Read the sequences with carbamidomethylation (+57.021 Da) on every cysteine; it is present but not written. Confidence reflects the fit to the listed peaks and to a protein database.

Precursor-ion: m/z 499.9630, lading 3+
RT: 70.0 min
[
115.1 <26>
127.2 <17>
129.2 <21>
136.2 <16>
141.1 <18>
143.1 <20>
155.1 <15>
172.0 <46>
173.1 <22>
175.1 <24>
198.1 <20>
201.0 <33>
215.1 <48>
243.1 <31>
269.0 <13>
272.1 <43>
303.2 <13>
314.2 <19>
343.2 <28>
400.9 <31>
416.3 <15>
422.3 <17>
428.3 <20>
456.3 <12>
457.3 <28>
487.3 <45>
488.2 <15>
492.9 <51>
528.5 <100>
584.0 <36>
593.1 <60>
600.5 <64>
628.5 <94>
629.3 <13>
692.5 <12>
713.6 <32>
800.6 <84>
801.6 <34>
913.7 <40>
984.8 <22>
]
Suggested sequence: GGGAAEAALSLLAIKR
How sure: firm
Modifications: none; Chemical formula: C65H116N20O20; Error: -0.2 ppm; Explained intensity: 68%; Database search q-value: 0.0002; Species: Methylorubrum extorquens
Ion assignments: y1 at 175.1, y2 at 303.2, y3 at 416.3, y4 at 487.3, y5 at 600.5, y6 at 713.6, y7 at 800.6, y7++ at 400.9, y8 at 913.7, y8++ at 457.3, y9 at 984.8, y9++ at 492.9, y10++ at 528.5, y11++ at 593.1, y12++ at 628.5, y14++ at 692.5, b2 at 115.1, b3 at 172.0, b4 at 243.1, b5 at 314.2, y4 isotope at 488.2, y7 isotope at 801.6

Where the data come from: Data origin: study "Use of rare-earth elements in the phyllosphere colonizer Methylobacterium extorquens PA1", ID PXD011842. Taxon: Methylorubrum extorquens PA1. The sample: strain: PA1; material: bacterial cells. Enzymatic digestion was performed using trypsin. How were the spectra acquired? On Orbitrap Fusion, using HCD. Fragment tolerance: 0.5 m/z.